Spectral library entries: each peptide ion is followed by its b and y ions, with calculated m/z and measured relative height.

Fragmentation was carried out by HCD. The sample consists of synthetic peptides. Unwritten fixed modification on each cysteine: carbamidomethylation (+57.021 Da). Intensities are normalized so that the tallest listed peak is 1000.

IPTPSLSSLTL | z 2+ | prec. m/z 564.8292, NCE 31
(132.102 793) <y1>
(233.150 1000) <y2>
(312.192 167) <b3>
(696.393 166) <b7>
(783.425 487) <b8>
(896.509 633) <b9>

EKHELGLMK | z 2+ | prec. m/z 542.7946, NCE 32
(147.113 534) <y1>
(258.145 103) <b2>
(278.153 365) <y2>
(347.680 4) <b6 2+>
(391.237 42) <y3>
(395.204 71) <b3>
(414.226 1000) <y7 2+>
(448.259 217) <y4>
(478.273 173) <y8 2+>
(524.246 60) <b4>
(561.343 310) <y5>
(637.330 32) <b5>
(690.385 377) <y6>
(694.352 37) <b6>
(807.436 108) <b7>
(827.444 629) <y7>
(938.476 71) <b8>
(955.539 8) <y8>

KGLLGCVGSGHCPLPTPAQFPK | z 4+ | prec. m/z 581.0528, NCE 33
(147.113 74) <y1>
(186.124 30) <b2>
(244.166 199) <y2>
(299.208 38) <b3>
(315.176 82) <b6 2+>
(344.195 451) <y6 2+>
(364.710 14) <b7 2+>
(391.234 130) <y3>
(393.221 14) <b8 2+>
(409.530 42) <b12 3+>
(412.292 81) <b4>
(443.245 49) <y8 2+>
(469.313 62) <b5>
(511.927 14) <b15 3+>
(519.293 58) <y4>
(533.777 137) <b11 2+>
(545.610 13) <b16 3+>
(590.330 164) <y5>
(613.792 1000) <b12 2+>
(629.344 361) <b6>
(662.318 184) <b13 2+>
(687.382 917) <y6>
(696.858 20) <y12 2+>
(718.860 753) <b14 2+>
(728.412 66) <b7>
(785.434 33) <b8>
(797.396 36) <y15 2+>
(817.911 26) <b16 2+>
(872.466 18) <b9>
(885.483 228) <y8>
(929.487 31) <b10>
(1066.546 64) <b11>
(1226.577 43) <b12>

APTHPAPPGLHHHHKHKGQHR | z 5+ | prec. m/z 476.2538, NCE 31
(169.097 127) <b2>
(175.119 89) <y1>
(252.632 62) <b5 2+>
(288.150 139) <b6 2+>
(313.180 68) <y5 2+>
(381.710 97) <y6 2+>
(407.204 80) <b4>
(434.566 83) <y10 3+>
(480.252 76) <y11 3+>
(497.258 122) <y4>
(504.257 162) <b5>
(514.286 79) <y8 2+>
(536.954 81) <y13 3+>
(569.305 436) <y14 3+>
(575.294 116) <b6>
(582.816 130) <y9 2+>
(601.656 1000) <y15 3+>
(625.353 129) <y5>
(651.345 83) <y10 2+>
(657.686 152) <y17 3+>
(762.412 85) <y6>
(853.454 87) <y14 2+>
(901.980 71) <y15 2+>

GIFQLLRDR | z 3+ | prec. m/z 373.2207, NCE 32
(171.113 70) <b2>
(175.119 246) <y1>
(223.627 4) <y3 2+>
(280.169 21) <y4 2+>
(290.146 44) <y2>
(336.711 88) <y5 2+>
(400.741 194) <y6 2+>
(446.247 3) <y3>
(474.275 1000) <y7 2+>
(530.817 2) <y8 2+>
(559.324 14) <b5>
(559.331 14) <y4>
(672.408 27) <b6>
(672.415 27) <y5>
(800.474 2) <y6>

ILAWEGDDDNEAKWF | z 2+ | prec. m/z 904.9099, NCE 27
(166.086 356) <y1>
(227.175 925) <b2>
(298.213 704) <b3>
(352.166 492) <y2>
(480.261 341) <y3>
(1196.485 688) <y10>
(1325.528 1000) <y11>
(1511.607 366) <y12>
(1582.645 351) <y13>

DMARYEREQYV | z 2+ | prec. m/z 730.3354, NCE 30
(118.086 22) <y1>
(247.075 75) <b2>
(281.150 97) <y2>
(318.112 24) <b3>
(461.714 49) <b7 2+>
(474.213 46) <b4>
(526.235 96) <b8 2+>
(571.783 20) <y8 2+>
(590.264 65) <b9 2+>
(607.302 49) <y9 2+>
(671.796 70) <b10 2+>
(672.822 1000) <y10 2+>
(694.352 71) <y5>
(766.319 80) <b6>
(823.394 24) <y6>
(986.458 104) <y7>

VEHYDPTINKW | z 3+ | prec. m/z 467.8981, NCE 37
(205.097 165) <y1>
(229.118 65) <b2>
(322.637 245) <b5 2+>
(333.192 396) <y2>
(366.177 611) <b3>
(447.235 329) <y3>
(529.241 157) <b4>
(560.319 181) <y4>
(644.267 1000) <b5>
(661.367 74) <y5>
(741.320 39) <b6>
(842.368 49) <b7>

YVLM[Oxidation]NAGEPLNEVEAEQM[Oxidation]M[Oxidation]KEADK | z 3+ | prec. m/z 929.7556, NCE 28
(147.113 49) <y1>
(262.140 61) <y2>
(263.139 591) <b2>
(333.177 101) <y3>
(376.223 297) <b3>
(462.219 89) <y4>
(523.258 226) <b4>
(606.765 51) <y10 2+>
(637.301 98) <b5>
(671.287 56) <y11 2+>
(708.339 159) <b6>
(785.342 59) <y13 2+>
(842.364 237) <y14 2+>
(894.403 114) <b8>
(947.432 1000) <y16 2+>
(1011.953 127) <y17 2+>
(1012.444 164) <y8>
(1040.464 900) <y18 2+>
(1075.983 281) <y19 2+>
(1133.004 593) <y20 2+>
(1206.522 246) <y21 2+>
(1212.524 82) <y10>
(1263.064 166) <y22 2+>
(1263.563 183) <b22 2+>

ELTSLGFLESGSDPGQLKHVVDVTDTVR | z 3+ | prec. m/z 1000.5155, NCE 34
(175.119 120) <y1>
(243.134 243) <b2>
(274.187 21) <y2>
(344.182 55) <b3>
(375.235 273) <y3>
(431.214 52) <b4>
(490.262 45) <y4>
(544.298 12) <b5>
(570.804 43) <y10 2+>
(591.310 80) <y5>
(601.319 32) <b6>
(634.852 24) <y11 2+>
(690.378 268) <y6>
(691.394 89) <y12 2+>
(748.388 25) <b7>
(755.423 10) <y13 2+>
(783.934 20) <y14 2+>
(805.405 122) <y7>
(832.460 1000) <y15 2+>
(889.973 18) <y16 2+>
(904.473 226) <y8>
(933.489 16) <y17 2+>
(962.000 60) <y18 2+>
(1003.542 194) <y9>
(1005.516 138) <y19 2+>
(1070.037 71) <y20 2+>
(1126.579 89) <y21 2+>
(1140.601 357) <y10>
(1200.114 37) <y22 2+>
(1228.624 106) <y23 2+>
(1268.696 132) <y11>
(1285.167 15) <y24 2+>
(1328.682 13) <y25 2+>
(1381.780 65) <y12>
(1509.838 10) <y13>
(1566.860 14) <y14>
(1663.913 94) <y15>

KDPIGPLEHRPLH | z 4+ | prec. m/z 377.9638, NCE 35
(156.077 1000) <y1>
(244.129 409) <b2>
(261.661 39) <y4 2+>
(269.161 86) <y2>
(330.190 263) <y5 2+>
(333.523 58) <y8 3+>
(341.182 631) <b3>
(366.214 227) <y3>
(394.712 143) <y6 2+>
(414.231 27) <b11 3+>
(451.254 171) <y7 2+>
(454.266 42) <b4>
(494.267 35) <b9 2+>
(499.780 75) <y8 2+>
(511.287 94) <b5>
(522.315 373) <y4>
(528.291 93) <y9 2+>
(633.359 118) <y11 2+>
(659.374 517) <y5>
(788.416 344) <y6>
(901.500 207) <y7>

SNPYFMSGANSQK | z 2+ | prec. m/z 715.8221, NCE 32
(147.113 60) <y1>
(202.082 425) <b2>
(275.171 41) <y2>
(299.135 129) <b3>
(362.203 110) <y3>
(462.198 64) <b4>
(476.246 132) <y4>
(547.283 56) <y5>
(604.305 294) <y6>
(609.267 38) <b5>
(615.285 360) <y11 2+>
(691.337 628) <y7>
(740.307 10) <b6>
(822.377 706) <y8>
(955.398 17) <b9>
(969.446 1000) <y9>
(1132.509 319) <y10>
(1229.562 293) <y11>

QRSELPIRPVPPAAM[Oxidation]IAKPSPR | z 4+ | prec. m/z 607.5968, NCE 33
(175.119 125) <y1>
(228.632 38) <y4 2+>
(272.172 40) <y2>
(292.679 55) <y5 2+>
(328.198 46) <y6 2+>
(359.204 25) <y3>
(384.740 44) <y7 2+>
(392.900 41) <b10 3+>
(425.251 114) <b11 3+>
(456.257 1000) <y4>
(458.258 114) <y8 2+>
(481.281 64) <b13 3+>
(490.785 110) <b8 2+>
(493.776 76) <y9 2+>
(501.242 80) <b4>
(504.960 74) <b14 3+>
(553.971 43) <b15 3+>
(577.821 63) <y11 2+>
(584.352 390) <y5>
(588.846 397) <b10 2+>
(614.326 61) <b5>
(615.345 64) <b17 3+>
(626.348 126) <y12 2+>
(643.049 46) <y18 3+>
(655.389 520) <y6>
(721.417 564) <b13 2+>
(756.936 775) <b14 2+>
(768.473 177) <y7>
(830.454 449) <b15 2+>
(886.996 251) <b16 2+>
(922.514 197) <b17 2+>